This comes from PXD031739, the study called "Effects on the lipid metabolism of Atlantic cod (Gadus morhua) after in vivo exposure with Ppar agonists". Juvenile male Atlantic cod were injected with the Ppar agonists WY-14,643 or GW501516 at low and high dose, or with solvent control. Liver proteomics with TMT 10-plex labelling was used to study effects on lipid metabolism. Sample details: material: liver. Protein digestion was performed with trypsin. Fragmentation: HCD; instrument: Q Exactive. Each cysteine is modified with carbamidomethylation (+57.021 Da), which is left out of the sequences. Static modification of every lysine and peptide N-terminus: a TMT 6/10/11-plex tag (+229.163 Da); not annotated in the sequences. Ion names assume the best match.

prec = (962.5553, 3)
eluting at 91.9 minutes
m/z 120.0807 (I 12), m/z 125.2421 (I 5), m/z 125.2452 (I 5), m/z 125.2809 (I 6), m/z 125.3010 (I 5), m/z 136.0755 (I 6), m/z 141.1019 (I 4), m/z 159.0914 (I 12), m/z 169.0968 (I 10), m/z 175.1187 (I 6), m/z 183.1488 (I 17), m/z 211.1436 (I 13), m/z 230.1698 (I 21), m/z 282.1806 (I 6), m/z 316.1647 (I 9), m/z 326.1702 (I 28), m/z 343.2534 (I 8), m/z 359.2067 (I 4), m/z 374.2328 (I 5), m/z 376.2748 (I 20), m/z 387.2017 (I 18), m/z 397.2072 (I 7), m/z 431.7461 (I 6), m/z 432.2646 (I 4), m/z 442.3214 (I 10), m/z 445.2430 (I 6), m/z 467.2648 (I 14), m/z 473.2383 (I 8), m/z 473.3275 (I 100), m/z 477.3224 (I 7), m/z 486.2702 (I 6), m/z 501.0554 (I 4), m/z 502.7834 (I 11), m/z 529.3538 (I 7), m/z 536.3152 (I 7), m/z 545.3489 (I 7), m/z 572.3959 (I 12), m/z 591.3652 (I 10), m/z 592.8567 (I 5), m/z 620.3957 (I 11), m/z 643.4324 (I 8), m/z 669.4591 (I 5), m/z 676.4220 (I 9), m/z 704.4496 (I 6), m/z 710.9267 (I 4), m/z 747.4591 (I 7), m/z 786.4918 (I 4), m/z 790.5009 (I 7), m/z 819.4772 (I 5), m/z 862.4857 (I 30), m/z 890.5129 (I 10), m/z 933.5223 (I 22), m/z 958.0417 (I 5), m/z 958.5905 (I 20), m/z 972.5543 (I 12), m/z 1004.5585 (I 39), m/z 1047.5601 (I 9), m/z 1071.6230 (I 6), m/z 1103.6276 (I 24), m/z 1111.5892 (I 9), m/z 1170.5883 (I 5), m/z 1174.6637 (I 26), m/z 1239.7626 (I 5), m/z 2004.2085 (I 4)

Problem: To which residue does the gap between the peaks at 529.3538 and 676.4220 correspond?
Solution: It works out to 147.0682, which fits phenylalanine (F) (residue mass 147.0684).

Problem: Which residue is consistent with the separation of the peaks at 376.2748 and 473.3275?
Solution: The difference is 97.0527, which corresponds to proline (P), residue mass 97.0528.

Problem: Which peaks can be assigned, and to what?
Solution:
| m/z | ion |
|---|---|
| 376.2748 | y1 +K |
| 473.3275 | y2 +P |
| 572.3959 | y3 +V |
| 643.4324 | y4 +A |
| 790.5009 | y5 +F |
| 958.5905 | y7 +PA |
| 1239.7626 | y10 +PIA |
| 343.2534 | b1 +I |
| 442.3214 | b2 +V |
| 529.3538 | b3 +S |
| 676.4220 | b4 +F |
| 747.4591 | b5 +A |
| 862.4857 | b6 +D |
| 933.5223 | b7 +A |
| 1004.5585 | b8 +A |
| 1103.6276 | b9 +V |
| 1174.6637 | b10 +A |
| 141.1019 | int. AP-28 |
| 169.0968 | int. AP |
| 183.1488 | int. PI-28 |
| 211.1436 | int. PI |
| 282.1806 | int. API |
| 316.1647 | int. PAF |
| 326.1702 | int. PID |
| 387.2017 | int. APAF |
| 397.2072 | int. APID |
| 473.2383 | int. PIDF |
| 486.2702 | int. PAFAV |
| 120.0807 | imm. F |
| 230.1698 | tag ion |

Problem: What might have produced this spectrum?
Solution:
- IVSFADAAVAPIDFPIAPAFAVPK | near certain

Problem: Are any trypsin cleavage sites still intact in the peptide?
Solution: None.

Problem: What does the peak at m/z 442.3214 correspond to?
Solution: The annotation at m/z 442.3214 is b2, which stands for the first 2 residues (IV), charge 1+.